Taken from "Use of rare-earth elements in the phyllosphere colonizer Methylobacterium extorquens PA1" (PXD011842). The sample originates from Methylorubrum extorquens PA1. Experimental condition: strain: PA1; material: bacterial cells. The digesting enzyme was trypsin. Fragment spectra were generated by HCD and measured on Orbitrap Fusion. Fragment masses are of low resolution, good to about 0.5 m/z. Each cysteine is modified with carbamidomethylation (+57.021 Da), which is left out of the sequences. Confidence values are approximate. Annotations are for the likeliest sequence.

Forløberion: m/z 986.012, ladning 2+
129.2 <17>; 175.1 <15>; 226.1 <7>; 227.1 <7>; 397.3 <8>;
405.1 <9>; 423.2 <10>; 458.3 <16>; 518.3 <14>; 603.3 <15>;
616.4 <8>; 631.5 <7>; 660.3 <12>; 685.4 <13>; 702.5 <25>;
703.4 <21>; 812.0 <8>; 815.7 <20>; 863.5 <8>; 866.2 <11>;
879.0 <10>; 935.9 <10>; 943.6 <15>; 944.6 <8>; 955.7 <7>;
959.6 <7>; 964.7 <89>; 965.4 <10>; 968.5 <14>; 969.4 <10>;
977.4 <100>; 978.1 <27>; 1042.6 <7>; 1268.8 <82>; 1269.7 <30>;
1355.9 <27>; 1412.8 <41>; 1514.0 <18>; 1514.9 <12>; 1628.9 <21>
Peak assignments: none made
Proposed peptide: none found
Observed mass: 1970.009 Da